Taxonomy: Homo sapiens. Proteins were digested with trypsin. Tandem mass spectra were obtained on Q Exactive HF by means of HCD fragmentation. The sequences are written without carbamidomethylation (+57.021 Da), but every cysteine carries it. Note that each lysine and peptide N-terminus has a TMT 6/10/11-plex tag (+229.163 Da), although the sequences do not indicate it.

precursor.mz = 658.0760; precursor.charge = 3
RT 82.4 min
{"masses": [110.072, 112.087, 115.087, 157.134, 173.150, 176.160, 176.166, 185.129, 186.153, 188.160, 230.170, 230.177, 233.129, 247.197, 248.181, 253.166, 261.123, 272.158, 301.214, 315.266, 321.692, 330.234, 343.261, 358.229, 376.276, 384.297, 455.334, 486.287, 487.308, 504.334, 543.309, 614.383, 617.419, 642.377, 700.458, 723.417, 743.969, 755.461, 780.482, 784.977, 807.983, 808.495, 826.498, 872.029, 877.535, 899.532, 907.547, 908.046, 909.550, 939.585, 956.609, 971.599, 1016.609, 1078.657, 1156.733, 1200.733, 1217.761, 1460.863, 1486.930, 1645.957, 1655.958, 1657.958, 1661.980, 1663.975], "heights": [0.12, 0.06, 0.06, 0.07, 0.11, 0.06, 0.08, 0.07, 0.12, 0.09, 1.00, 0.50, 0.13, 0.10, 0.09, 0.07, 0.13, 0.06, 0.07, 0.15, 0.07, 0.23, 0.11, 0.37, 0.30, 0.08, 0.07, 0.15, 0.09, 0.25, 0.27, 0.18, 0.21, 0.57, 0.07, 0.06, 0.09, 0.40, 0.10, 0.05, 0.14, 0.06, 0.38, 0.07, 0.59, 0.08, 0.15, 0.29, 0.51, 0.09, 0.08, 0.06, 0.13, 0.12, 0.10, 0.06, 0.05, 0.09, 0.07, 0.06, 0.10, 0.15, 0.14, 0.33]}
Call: QQGVLALRPYLQK - confident, 99%
PTMs: only the fixed ones; Formula: C85[13C]8H156N22[15N]2O22; Theoretical neutral mass: 1971.2035 Da; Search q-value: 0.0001; Protein match: Methionine--tRNA ligase, cytoplasmic (MARS1, P56192); Residues: 192-204; Protein's organism: Homo sapiens; Precursor neutral mass: 1971.206 Da
Fragment assignments: 376.276 -> y1, 504.334 -> y2, 617.419 -> y3, 780.482 -> y4, 877.535 -> y5, 1217.761 -> y8, 1486.930 -> y11, 743.969 -> y11++, 358.229 -> b1, 486.287 -> b2, 543.309 -> b3, 642.377 -> b4, 755.461 -> b5, 826.498 -> b6, 939.585 -> b7, 487.308 -> y2-NH3, 1016.609 -> y6-NH3, 1200.733 -> y8-NH3, 808.495 -> b6-H2O, 1078.657 -> b8-NH3, 330.234 -> a1, 614.383 -> a4, 157.134 -> int LA-CO, 185.129 -> int LA, 233.129 -> int PY-CO, 261.123 -> int PY, 112.087 -> imm R-NH3, 230.170 -> cleaved tag